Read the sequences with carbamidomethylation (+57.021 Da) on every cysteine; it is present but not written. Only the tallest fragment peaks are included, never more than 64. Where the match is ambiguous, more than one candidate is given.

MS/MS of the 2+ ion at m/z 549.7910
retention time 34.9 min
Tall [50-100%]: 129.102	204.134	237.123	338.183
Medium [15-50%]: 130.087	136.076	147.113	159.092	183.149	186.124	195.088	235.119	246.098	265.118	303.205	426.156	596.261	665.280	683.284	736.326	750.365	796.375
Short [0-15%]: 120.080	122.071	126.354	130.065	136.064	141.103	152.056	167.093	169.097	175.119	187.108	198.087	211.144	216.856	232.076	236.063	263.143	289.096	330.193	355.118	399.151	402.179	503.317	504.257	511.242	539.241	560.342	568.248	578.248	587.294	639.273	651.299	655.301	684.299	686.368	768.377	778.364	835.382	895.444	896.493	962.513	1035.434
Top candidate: HGCALGSLVGK
Certainty: 99%
Mods: only the fixed ones; Intensity explained: 49%; Bond coverage: 9 of 10; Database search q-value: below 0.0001; Source protein: Cell division protein FtsA (ftsA, B4F107); Location: 261-271; Organism: Proteus mirabilis; Measured neutral mass: 1097.567 Da; Residues the ladder does not order: H1-G2
Matched peaks: 129.10 = y1-H2O; 130.09 = y1-NH3; 147.11 = y1; 167.09 = a2; 186.12 = y2-H2O; 187.11 = y2-NH3; 195.09 = b2; 204.13 = y2; 289.10 = int. GCA; 303.21 = y3; 355.12 = b3; 402.18 = int. GCAL; 426.16 = b4; 503.32 = y5; 511.24 = a5; 539.24 = b5; 560.34 = y6; 578.25 = b6-H2O; 596.26 = b6; 655.30 = a7; 665.28 = b7-H2O; 683.28 = b7; 768.38 = a8; 778.36 = b8-H2O; 796.38 = b8; 895.44 = b9

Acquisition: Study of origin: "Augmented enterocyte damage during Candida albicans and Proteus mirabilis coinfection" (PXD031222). Organisms in this study: Candida albicans and Proteus mirabilis HI4320. The sample: strain: HI4320; medium: KBM cell culture medium; treatment: none (unconditioned medium); time: 5 h. Enzyme used for proteolysis: trypsin. Instrument: Q Exactive HF.